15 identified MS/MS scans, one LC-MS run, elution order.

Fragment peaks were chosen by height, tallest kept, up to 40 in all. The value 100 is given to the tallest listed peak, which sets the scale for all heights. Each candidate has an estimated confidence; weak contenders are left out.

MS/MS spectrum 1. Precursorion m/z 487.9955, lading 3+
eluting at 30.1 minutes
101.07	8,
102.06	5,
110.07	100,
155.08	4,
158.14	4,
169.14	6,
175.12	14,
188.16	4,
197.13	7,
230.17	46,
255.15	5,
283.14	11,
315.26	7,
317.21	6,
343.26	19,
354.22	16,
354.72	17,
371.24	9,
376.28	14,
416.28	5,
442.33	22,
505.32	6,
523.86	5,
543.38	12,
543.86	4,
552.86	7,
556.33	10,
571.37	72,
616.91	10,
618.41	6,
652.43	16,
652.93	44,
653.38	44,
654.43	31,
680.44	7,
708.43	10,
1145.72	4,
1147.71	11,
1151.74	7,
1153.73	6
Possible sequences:
- (tmt)-SVAK(tmt)LEK(tmt)	90%
Share of listed intensity explained: 15% | Neutral mass: 1460.965 Da
Fragment assignments:
102.06  immonium E
230.17  intact tag
317.21  b1
376.28  y1
416.28  b2
505.32  y2
523.86  y5²⁺
543.86  b6²⁺
618.41  y3

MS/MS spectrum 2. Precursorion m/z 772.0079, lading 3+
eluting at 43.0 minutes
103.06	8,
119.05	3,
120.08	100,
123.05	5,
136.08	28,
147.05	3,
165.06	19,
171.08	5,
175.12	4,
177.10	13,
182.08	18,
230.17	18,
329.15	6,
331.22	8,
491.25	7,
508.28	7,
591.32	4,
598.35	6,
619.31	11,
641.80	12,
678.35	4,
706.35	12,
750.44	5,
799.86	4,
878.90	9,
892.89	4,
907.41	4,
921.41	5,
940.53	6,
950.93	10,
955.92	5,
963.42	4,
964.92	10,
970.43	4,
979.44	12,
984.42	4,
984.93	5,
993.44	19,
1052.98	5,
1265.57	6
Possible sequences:
- (tmt)-TC(cam)QSPC(cam)YRPSC(cam)GTGSGFY	99%
Share of listed intensity explained: 68% | From protein: Keratin-associated protein (Krtap13-1, Q8K198) | Neutral mass: 2313.002 Da
Fragment assignments:
120.08  immonium F
136.08  immonium Y
182.08  y1
230.17  intact tag
329.15  y2
331.22  b1
491.25  b2
591.32  a3
619.31  b3
641.80  b8²⁺
678.35  a4
706.35  b4
892.89  b13²⁺
921.41  b14²⁺
955.92  b15-H2O²⁺
963.42  b6
964.92  b15²⁺
984.42  b16-H2O²⁺
984.93  b16-NH3²⁺
993.44  b16²⁺
1265.57  b8-NH3

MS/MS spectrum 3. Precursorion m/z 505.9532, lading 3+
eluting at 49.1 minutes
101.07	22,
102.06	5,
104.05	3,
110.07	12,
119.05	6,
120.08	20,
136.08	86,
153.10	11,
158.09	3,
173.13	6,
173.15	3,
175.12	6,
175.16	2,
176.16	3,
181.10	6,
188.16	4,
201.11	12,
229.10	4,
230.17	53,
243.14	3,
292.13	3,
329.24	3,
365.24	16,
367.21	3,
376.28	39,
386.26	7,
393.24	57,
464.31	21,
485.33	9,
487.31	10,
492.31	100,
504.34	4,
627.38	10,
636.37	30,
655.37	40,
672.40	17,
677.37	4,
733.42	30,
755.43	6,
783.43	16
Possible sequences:
- (tmt)-YVYQPMEK(tmt)	99%
Share of listed intensity explained: 81% | From protein: Coatomer subunit delta (Arcn1, Q5XJY5) | Neutral mass: 1514.838 Da
Fragment assignments:
101.07  immonium Q
102.06  immonium E
104.05  immonium M
136.08  immonium Y
201.11  internal PM-CO
229.10  internal PM
230.17  intact tag
292.13  internal YQ
365.24  a1
367.21  y4²⁺
376.28  y1
393.24  b1
464.31  a2
487.31  y2-H2O
492.31  b2
627.38  a3
636.37  y3
655.37  b3
733.42  y4
755.43  a4
783.43  b4

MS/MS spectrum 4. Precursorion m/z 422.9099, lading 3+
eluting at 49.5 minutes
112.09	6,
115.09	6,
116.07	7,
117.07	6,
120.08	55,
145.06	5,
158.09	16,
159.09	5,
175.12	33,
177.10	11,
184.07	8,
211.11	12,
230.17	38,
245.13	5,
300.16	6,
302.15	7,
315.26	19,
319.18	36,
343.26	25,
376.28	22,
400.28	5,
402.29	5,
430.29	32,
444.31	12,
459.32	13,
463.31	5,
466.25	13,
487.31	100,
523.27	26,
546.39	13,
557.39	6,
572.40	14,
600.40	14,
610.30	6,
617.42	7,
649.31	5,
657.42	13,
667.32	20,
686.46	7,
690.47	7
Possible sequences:
- (tmt)-ISGIGSGFGSR	99%
Share of listed intensity explained: 79% | From protein: Keratin, type II cytoskeletal 75 (Krt75, Q8BGZ7) | Neutral mass: 1265.708 Da
Fragment assignments:
112.09  immonium R-NH3
117.07  internal SG-CO
120.08  immonium F
145.06  internal SG
158.09  y1-NH3
175.12  y1
230.17  intact tag
245.13  y2-NH3
302.15  y3-NH3
315.26  a1
319.18  y3
343.26  b1
402.29  a2
430.29  b2
459.32  a3
466.25  y4
487.31  b3
523.27  y5
572.40  a4
600.40  b4
610.30  y6
649.31  y7-H2O
657.42  b5
667.32  y7

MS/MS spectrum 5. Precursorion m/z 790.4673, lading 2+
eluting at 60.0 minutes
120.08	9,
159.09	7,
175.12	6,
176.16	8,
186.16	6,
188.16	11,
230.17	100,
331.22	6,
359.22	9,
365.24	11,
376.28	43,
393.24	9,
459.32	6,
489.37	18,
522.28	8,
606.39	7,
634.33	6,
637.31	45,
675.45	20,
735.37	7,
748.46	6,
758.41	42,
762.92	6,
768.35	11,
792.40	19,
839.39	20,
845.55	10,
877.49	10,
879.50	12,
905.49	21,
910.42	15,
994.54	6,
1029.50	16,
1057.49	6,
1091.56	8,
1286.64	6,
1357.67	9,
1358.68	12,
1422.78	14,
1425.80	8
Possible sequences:
- (tmt)-ESTSTGIWLK(tmt)	99%
Share of listed intensity explained: 47% | From protein: Macrophage colony-stimulating factor 1 receptor (Csf1r, P09581) | Neutral mass: 1578.920 Da
Fragment assignments:
159.09  immonium W
230.17  intact tag
331.22  a1
359.22  b1
376.28  y1
489.37  y2
634.33  b4
675.45  y3
735.37  b5
792.40  b6
845.55  y5
877.49  a7
905.49  b7
1091.56  b8
Further peaks fit a co-eluting peptide: (tmt)-YEDMAAFM(ox)K(tmt) [z=2] - b2 522.28, b3 637.31, b4 768.35, b5 839.39, b6 910.42, b7 1057.49

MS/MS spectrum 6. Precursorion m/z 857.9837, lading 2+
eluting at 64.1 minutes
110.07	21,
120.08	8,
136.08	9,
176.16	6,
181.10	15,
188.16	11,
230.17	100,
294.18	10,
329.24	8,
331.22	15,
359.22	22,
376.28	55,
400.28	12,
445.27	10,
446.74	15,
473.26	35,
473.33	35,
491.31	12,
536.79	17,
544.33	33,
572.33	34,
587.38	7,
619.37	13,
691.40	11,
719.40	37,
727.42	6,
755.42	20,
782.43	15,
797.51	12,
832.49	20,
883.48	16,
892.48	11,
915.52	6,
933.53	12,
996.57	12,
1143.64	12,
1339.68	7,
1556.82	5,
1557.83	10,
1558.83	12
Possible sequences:
- (tmt)-ENVFLTYQDK(tmt)	99%
Share of listed intensity explained: 68% | From protein: V-set and immunoglobulin domain-containing protein 8 (Vsig8, Q6P3A4) | Neutral mass: 1713.953 Da
Fragment assignments:
120.08  immonium F
136.08  immonium Y
230.17  intact tag
331.22  a1
359.22  b1
376.28  y1
445.27  a2
473.26  b2
491.31  y2
544.33  a3
572.33  b3
619.37  y3
691.40  a4
719.40  b4
782.43  y4
832.49  b5
883.48  y5
915.52  b6-H2O
933.53  b6
996.57  y6
1143.64  y7
1339.68  b9

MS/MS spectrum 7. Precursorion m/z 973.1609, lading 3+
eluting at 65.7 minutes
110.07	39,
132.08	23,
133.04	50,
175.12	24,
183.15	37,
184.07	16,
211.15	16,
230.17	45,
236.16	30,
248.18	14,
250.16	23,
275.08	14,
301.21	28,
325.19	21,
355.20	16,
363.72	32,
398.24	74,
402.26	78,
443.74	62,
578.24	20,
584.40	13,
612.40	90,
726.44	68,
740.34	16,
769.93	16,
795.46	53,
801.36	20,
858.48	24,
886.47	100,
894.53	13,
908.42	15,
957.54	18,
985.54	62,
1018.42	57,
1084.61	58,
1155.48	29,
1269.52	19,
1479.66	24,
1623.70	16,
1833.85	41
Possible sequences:
- (tmt)-ATPLNC(cam)VVPLGSPLNHGC(cam)GTMYSSR	99%
Share of listed intensity explained: 74% | From protein: Keratin-associated protein 7-1 (Krtap7-1, Q9D3I6) | Neutral mass: 2916.461 Da
Fragment assignments:
110.07  immonium H
133.04  immonium C(cam)
175.12  y1
183.15  internal PL-CO
211.15  internal PL
230.17  intact tag
275.08  internal NC(cam)
301.21  b1
325.19  internal PLN
355.20  internal PLGS
402.26  b2
578.24  y10²⁺
584.40  a4
612.40  b4
726.44  b5
740.34  y13²⁺
801.36  y7
858.48  a6
886.47  b6
908.42  y17-H2O²⁺
957.54  a7
985.54  b7
1018.42  y9
1084.61  b8
1155.48  y10
1269.52  y11
1479.66  y13
1833.85  y17

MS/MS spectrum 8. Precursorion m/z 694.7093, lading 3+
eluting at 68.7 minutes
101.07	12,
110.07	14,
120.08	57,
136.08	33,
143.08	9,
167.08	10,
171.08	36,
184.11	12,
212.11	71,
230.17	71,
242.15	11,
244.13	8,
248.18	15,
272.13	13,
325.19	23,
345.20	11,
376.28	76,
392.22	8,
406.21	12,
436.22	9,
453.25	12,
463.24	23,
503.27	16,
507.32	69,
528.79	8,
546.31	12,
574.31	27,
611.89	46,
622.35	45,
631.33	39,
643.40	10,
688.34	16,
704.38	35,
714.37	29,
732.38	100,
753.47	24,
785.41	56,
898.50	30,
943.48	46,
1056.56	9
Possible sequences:
- (tmt)-DGTAGTPNLQLYDMK(tmt)	99%
Share of listed intensity explained: 72% | From protein: Eukaryotic translation initiation factor 2A (Eif2a, Q8BJW6) | Neutral mass: 2081.106 Da
Fragment assignments:
101.07  immonium Q
136.08  immonium Y
184.11  internal PN-CO
212.11  internal PN
230.17  intact tag
242.15  internal LQ
325.19  internal PNL
345.20  b1
376.28  y1
453.25  internal PNLQ
503.27  b3
507.32  y2
546.31  a4
574.31  b4
622.35  y3
631.33  b5
704.38  a6
714.37  b6-H2O
732.38  b6
785.41  y4
898.50  y5
943.48  b8
1056.56  b9

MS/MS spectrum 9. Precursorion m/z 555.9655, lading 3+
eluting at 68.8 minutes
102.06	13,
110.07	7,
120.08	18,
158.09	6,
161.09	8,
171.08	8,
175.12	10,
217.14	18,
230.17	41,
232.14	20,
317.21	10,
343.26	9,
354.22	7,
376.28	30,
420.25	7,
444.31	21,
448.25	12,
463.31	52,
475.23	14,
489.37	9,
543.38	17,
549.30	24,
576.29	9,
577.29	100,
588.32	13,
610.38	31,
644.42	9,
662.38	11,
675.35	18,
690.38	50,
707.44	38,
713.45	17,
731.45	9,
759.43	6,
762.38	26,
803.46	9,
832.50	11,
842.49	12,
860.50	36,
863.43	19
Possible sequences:
- (tmt)-SMELLTSSLNEGR	99%
Share of listed intensity explained: 52% | From protein: Elongation factor-like GTPase 1 (Efl1, Q8C0D5) | Neutral mass: 1664.875 Da
Fragment assignments:
102.06  immonium E
158.09  y1-NH3
175.12  y1
230.17  intact tag
232.14  y2
317.21  b1
420.25  a2
448.25  b2
475.23  y4
549.30  a3
577.29  b3
588.32  y5
662.38  a4
675.35  y6
690.38  b4
762.38  y7
803.46  b5
863.43  y8
Further peaks fit a co-eluting peptide: (tmt)-ITVTSEVPFSK(tmt) [z=3] - y1 376.28, b2 444.31, y2 463.31, b3 543.38, y3 610.38, b4 644.42, y4 707.44, b5 731.45, b6 860.50

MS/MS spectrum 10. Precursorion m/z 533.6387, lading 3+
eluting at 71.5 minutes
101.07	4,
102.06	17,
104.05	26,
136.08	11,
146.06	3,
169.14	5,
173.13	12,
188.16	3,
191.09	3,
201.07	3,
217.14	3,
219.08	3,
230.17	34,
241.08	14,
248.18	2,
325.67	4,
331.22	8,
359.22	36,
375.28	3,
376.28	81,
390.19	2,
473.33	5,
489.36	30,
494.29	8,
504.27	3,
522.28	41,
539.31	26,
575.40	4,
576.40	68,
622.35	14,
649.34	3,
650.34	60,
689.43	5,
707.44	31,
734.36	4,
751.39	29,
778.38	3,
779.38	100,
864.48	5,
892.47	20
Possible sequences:
- (tmt)-EYQELMSLK(tmt)	99%
Share of listed intensity explained: 87% | From protein: Keratin, type II cytoskeletal 71 (Krt71, Q9R0H5) | Neutral mass: 1597.894 Da
Fragment assignments:
101.07  immonium Q
102.06  immonium E
104.05  immonium M
136.08  immonium Y
191.09  internal MS-CO
201.07  internal MS-H2O
219.08  internal MS
230.17  intact tag
331.22  a1
359.22  b1
376.28  y1
489.36  y2
494.29  a2
504.27  b2-H2O
522.28  b2
576.40  y3
622.35  a3
650.34  b3
689.43  y4-H2O
707.44  y4
751.39  a4
779.38  b4
864.48  a5
892.47  b5

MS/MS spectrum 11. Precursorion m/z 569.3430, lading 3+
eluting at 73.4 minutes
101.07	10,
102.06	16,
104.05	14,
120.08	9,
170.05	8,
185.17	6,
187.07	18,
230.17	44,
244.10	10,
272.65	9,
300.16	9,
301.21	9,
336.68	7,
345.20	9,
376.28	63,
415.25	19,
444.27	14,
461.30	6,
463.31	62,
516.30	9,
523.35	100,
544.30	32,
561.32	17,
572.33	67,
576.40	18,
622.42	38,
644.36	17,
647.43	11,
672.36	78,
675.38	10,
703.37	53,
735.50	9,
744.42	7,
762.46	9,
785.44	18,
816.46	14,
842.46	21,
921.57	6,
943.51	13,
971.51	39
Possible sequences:
- (tmt)-ANEQIGELVFK(tmt)	99%
Share of listed intensity explained: 63% | From protein: Filaggrin-2 (Flg2, Q2VIS4) | Neutral mass: 1705.007 Da
Fragment assignments:
101.07  immonium Q
102.06  immonium E
120.08  immonium F
187.07  internal GE
230.17  intact tag
244.10  internal NE
300.16  internal IGE
301.21  b1
376.28  y1
415.25  b2
516.30  a3
523.35  y2
544.30  b3
622.42  y3
644.36  a4
672.36  b4
735.50  y4
785.44  b5
842.46  b6
921.57  y6
943.51  a7
971.51  b7

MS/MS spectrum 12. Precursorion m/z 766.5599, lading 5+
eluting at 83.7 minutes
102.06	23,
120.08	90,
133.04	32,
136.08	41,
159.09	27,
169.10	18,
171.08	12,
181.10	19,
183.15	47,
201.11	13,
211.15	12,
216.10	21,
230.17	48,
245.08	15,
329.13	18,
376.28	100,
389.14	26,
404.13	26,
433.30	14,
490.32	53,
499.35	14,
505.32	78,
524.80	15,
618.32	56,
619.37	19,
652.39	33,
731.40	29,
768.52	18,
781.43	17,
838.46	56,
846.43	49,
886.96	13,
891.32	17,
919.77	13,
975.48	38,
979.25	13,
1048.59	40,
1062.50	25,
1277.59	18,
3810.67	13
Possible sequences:
- (tmt)-VC(cam)ELDESNTPMC(cam)VC(cam)QDPTSC(cam)PAPIGEFEK(tmt)	90%
Share of listed intensity explained: 76% | From protein: SPARC (Sparc, P07214) | Neutral mass: 3827.763 Da
Fragment assignments:
102.06  immonium E
120.08  immonium F
133.04  immonium C(cam)
169.10  internal PA
183.15  internal PI-CO
211.15  internal PI
216.10  internal NT
230.17  intact tag
245.08  internal DE
329.13  internal C(cam)PA
376.28  y1
389.14  internal PMC(cam)
404.13  internal C(cam)QD
505.32  y2
524.80  y7²⁺
618.32  b3
652.39  y3
731.40  b4
781.43  y4
838.46  y5
846.43  b5
975.48  b6
1048.59  y7
1062.50  b7
1277.59  b9

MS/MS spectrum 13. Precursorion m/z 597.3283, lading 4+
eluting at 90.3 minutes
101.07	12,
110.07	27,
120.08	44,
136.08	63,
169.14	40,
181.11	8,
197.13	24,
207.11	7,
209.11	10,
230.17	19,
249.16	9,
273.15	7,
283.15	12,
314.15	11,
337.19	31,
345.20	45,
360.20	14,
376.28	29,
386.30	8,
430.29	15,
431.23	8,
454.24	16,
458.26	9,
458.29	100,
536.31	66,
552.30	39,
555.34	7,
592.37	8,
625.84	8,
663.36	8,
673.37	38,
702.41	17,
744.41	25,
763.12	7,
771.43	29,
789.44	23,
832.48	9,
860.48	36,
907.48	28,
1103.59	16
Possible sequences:
- (tmt)-DIPFSAIYFPVYAHC(cam)K(tmt)	99%
Share of listed intensity explained: 89% | From protein: Electrogenic aspartate/glutamate antiporter SLC25A12, mitochondrial (Slc25a12, Q8BH59) | Neutral mass: 2385.284 Da
Fragment assignments:
110.07  immonium H
120.08  immonium F
136.08  immonium Y
169.14  internal PV-CO
181.11  internal AH-CO
197.13  internal PV
209.11  internal AH
230.17  intact tag
337.19  y3²⁺
345.20  b1
360.20  internal PVY
376.28  y1
430.29  a2
431.23  internal PVYA
454.24  y5²⁺
458.29  b2
536.31  y2
552.30  y7²⁺
555.34  b3
625.84  y8²⁺
673.37  y3
702.41  b4
744.41  y4
771.43  b5-H2O
789.44  b5
832.48  a6
860.48  b6
907.48  y5
1103.59  y7

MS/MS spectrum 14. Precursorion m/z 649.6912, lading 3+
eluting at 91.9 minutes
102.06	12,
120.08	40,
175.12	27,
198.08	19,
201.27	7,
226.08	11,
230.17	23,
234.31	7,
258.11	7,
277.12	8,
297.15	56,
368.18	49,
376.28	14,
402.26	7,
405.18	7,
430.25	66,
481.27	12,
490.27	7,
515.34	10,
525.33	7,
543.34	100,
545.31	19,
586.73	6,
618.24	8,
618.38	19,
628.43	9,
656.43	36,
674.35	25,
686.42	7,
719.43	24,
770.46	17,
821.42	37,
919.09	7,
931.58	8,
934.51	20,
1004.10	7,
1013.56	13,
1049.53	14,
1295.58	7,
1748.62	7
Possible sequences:
- (tmt)-AEIINQDLFEQLER	99%
Share of listed intensity explained: 64% | From protein: Epiplakin (Eppk1, Q8R0W0) | Neutral mass: 1946.052 Da
Fragment assignments:
102.06  immonium E
120.08  immonium F
175.12  y1
230.17  intact tag
258.11  internal EQ
277.12  internal FE
402.26  a2
405.18  internal FEQ
430.25  b2
515.34  a3
525.33  b3-H2O
543.34  b3
545.31  y4
628.43  a4
656.43  b4
674.35  y5
770.46  b5
821.42  y6
934.51  y7
1013.56  b7
1049.53  y8

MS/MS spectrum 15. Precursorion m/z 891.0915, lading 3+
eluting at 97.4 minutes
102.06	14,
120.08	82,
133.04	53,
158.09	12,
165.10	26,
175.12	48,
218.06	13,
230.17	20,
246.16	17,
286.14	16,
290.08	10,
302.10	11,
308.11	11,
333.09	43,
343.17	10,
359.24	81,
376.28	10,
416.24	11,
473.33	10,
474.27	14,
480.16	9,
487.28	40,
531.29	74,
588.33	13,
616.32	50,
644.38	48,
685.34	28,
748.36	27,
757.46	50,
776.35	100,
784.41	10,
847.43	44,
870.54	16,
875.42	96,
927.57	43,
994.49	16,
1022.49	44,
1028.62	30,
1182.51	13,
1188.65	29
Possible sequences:
- (tmt)-EGAEC(cam)VFC(cam)GDEC(cam)TGLLLGDLAR	99%
Share of listed intensity explained: 93% | From protein: Laminin subunit alpha-2 (Lama2, Q60675) | Neutral mass: 2670.253 Da
Fragment assignments:
102.06  immonium E
120.08  immonium F
133.04  immonium C(cam)
158.09  y1-NH3
175.12  y1
218.06  internal C(cam)G
230.17  intact tag
246.16  y2
286.14  internal LGD
290.08  internal EC(cam)
302.10  internal GDE
308.11  internal FC(cam)
333.09  internal C(cam)GD
359.24  y3
416.24  b2
474.27  y4
480.16  internal FC(cam)GD
487.28  b3
531.29  y5
588.33  a4
616.32  b4
644.38  y6
748.36  a5
757.46  y7
776.35  b5
847.43  a6
870.54  y8
875.42  b6
927.57  y9
994.49  a7
1022.49  b7
1028.62  y10
1182.51  b8
1188.65  y11

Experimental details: Recorded for this sample: organism: Mus musculus; material: skin; treatment: vehicle (propylene glycol, ethanol, water); time: 1 week; fraction: 4. Protein cleavage by trypsin. Fragmentation by HCD; spectra measured on Q Exactive.